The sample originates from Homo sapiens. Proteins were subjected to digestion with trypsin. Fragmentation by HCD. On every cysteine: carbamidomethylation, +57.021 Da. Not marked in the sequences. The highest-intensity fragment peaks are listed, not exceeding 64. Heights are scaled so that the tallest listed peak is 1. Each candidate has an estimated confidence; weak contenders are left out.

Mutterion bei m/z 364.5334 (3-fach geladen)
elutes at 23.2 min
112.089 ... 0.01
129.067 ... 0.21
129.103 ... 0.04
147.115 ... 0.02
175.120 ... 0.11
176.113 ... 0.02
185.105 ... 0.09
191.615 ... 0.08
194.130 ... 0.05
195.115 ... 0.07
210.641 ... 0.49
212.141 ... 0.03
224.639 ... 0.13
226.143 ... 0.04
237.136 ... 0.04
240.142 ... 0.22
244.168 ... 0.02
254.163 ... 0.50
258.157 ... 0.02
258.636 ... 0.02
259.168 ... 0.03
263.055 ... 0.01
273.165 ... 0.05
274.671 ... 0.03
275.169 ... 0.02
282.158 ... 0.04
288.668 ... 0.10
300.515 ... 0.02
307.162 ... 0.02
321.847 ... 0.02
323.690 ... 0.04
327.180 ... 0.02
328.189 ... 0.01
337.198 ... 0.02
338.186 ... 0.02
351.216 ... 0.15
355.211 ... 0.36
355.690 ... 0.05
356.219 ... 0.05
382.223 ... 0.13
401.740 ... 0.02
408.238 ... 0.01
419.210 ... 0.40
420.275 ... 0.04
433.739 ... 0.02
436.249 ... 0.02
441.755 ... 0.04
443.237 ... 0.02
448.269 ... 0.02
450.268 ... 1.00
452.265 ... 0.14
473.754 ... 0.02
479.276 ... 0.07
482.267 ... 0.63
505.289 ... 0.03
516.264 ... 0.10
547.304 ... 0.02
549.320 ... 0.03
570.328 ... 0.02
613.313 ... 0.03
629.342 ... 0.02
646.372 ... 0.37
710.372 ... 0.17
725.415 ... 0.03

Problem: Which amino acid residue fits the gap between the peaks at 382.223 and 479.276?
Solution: Peak-to-peak difference 97.053; matches proline (P), residue mass 97.053.

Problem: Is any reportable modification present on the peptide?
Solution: Yes. Reportable: oxidation on M9.

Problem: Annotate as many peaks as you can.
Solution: 175.120 (y1 +R); 419.210 (y3 +PM[Oxidation]); 516.264 (y4 +P); 258.636 (y4^2+); 613.313 (y5 +P); 307.162 (y5^2+); 710.372 (y6 +P); 355.690 (y6^2+); 433.739 (y7^2+ +R); 482.267 (y8^2+ +P); 321.847 (y8^3+); 129.067 (b2 +GA); 382.223 (b4 +PR); 191.615 (b4^2+); 479.276 (b5 +P); 240.142 (b5^2+); 288.668 (b6^2+ +P); 337.198 (b7^2+ +P); 258.157 (y2-64); 355.211 (y3-64); 452.265 (y4-64); 549.320 (y5-64); 646.372 (y6-64); 323.690 (y6-64^2+); 401.740 (y7-64^2+); 450.268 (y8-64^2+); 473.754 (y8-17^2+); 328.189 (b7-18^2+); 351.216 (PRP internal); 448.269 (PRPP internal); 112.089 (R-17 immonium)

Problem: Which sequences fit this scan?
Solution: GAPRPPPPM[Oxidation]R
Confidence: 99%
Next best: -